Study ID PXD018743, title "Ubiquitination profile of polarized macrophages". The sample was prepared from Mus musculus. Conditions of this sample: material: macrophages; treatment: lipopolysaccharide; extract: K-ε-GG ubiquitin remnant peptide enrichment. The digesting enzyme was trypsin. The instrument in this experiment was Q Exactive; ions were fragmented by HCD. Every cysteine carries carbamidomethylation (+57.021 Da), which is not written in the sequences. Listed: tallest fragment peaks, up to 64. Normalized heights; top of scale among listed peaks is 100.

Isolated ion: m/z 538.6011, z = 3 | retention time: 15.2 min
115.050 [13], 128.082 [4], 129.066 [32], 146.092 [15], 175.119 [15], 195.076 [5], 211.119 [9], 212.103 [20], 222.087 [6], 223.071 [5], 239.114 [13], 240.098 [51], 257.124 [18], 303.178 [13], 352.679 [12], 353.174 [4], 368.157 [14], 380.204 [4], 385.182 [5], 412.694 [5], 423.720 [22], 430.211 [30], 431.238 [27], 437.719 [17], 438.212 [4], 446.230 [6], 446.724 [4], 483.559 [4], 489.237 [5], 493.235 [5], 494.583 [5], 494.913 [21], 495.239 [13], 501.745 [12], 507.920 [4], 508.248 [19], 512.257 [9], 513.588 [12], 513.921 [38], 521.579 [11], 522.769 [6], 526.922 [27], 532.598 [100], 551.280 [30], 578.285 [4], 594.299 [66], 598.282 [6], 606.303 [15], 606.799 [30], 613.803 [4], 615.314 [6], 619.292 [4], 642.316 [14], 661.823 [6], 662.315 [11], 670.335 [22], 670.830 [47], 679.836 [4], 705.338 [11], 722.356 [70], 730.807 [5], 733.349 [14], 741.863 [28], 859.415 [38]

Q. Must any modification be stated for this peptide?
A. Yes (a diglycine remnant of ubiquitin on K5).

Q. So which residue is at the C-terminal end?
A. R, that is, arginine.

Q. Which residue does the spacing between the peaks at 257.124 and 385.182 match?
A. The gap comes to 128.058. The residue that fits is glutamine (Q), residue mass 128.059.

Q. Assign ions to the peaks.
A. 175.119 (y1 +R); 303.178 (y2 +Q); 431.238 (y3 +Q); 594.299 (y4 +Y); 722.356 (y5 +Q); 859.415 (y6 +H); 430.211 (y6^2); 551.280 (y7^2 +K(gg)); 615.314 (y8^2 +Q); 257.124 (b2 +QQ); 385.182 (b3 +Q); 446.724 (b6^2 +QK(gg)H); 705.338 (y5-NH3); 606.799 (y8-NH3^2); 670.830 (y9-NH3^2); 239.114 (b2-H2O); 240.098 (b2-NH3); 368.157 (b3-NH3); 437.719 (b6-H2O^2); 438.212 (b6-NH3^2); 501.745 (b7-H2O^2); 532.598 (p-H2O^3); 380.204 (int. K(gg)H)

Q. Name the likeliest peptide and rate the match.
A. QQQQK(gg)HQYQQR
Match confidence: 99%
Not ruled out: none close

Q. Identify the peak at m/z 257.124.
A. The annotation at m/z 257.124 is b2, which stands for the first 2 residues (QQ), charge 1+.

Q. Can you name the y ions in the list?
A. y1, y2, y3, y4, y5, y6, y7 and y8.